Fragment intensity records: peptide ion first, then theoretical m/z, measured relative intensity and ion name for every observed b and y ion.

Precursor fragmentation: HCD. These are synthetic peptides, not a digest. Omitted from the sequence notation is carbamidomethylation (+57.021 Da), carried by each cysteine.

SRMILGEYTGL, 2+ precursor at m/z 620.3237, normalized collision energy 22
[132.102 22] y(1)
[189.123 68] y(2)
[244.140 5] b(2)
[290.171 52] y(3)
[453.234 31] y(4)
[475.742 14] b(8)^2
[488.265 24] b(4)
[526.266 51] b(9)^2
[554.776 38] b(10)^2
[601.349 56] b(5)
[639.298 19] y(6)
[658.370 9] b(6)
[752.383 16] y(7)
[787.413 69] b(7)
[950.476 100] b(8)
[1051.524 92] b(9)
[1108.546 38] b(10)

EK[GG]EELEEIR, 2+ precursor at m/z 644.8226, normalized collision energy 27
[175.119 17] y(1)
[288.203 25] y(2)
[372.188 15] b(2)
[417.246 21] y(3)
[501.230 6] b(3)
[546.288 40] y(4)
[580.301 13] y(8)^2
[659.372 36] y(5)
[788.415 48] y(6)
[917.457 100] y(7)

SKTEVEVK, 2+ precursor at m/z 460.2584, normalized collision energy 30
[147.113 19] y(1)
[216.134 37] b(2)
[246.181 33] y(2)
[317.182 4] b(3)
[375.224 7] y(3)
[416.742 10] y(7)^2
[446.225 2] b(4)
[474.292 13] y(4)
[545.293 3] b(5)
[603.335 15] y(5)
[674.336 6] b(6)
[704.383 100] y(6)
[773.404 3] b(7)

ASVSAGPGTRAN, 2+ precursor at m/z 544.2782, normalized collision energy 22
[133.061 5] y(1)
[159.076 7] b(2)
[204.098 5] y(2)
[258.145 10] b(3)
[308.164 5] y(6)^2
[336.675 5] y(7)^2
[345.177 27] b(4)
[360.199 7] y(3)
[372.193 5] y(8)^2
[415.709 24] y(9)^2
[416.214 32] b(5)
[461.247 5] y(4)
[465.244 44] y(10)^2
[473.235 22] b(6)
[478.251 7] b(11)^2
[508.760 7] y(11)^2
[518.268 2] y(5)
[615.321 73] y(6)
[672.342 100] y(7)
[743.379 27] y(8)
[830.411 39] y(9)
[929.480 2] y(10)
[955.496 2] b(11)

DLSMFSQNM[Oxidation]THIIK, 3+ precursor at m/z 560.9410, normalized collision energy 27
[147.113 12] y(1)
[229.118 32] b(2)
[260.197 11] y(2)
[316.150 12] b(3)
[373.281 5] y(3)
[447.191 1] b(4)
[500.766 3] y(8)^2
[510.340 4] y(4)
[544.282 27] y(9)^2
[611.388 5] y(5)
[617.816 54] y(10)^2
[683.336 20] y(11)^2
[726.852 100] y(12)^2
[758.423 4] y(6)
[872.466 12] y(7)
[1000.524 5] y(8)
[1087.556 12] y(9)
[1234.625 5] y(10)

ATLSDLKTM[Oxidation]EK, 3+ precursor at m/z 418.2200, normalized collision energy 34
[147.113 26] y(1)
[173.092 42] b(2)
[276.155 14] y(2)
[326.670 11] y(5)^2
[383.212 56] y(6)^2
[423.191 20] y(3)
[440.726 22] y(7)^2
[484.242 81] y(8)^2
[524.238 100] y(4)
[540.784 29] y(9)^2
[591.308 6] y(10)^2
[652.333 58] y(5)
[765.417 26] y(6)
[880.444 18] y(7)
[967.477 40] y(8)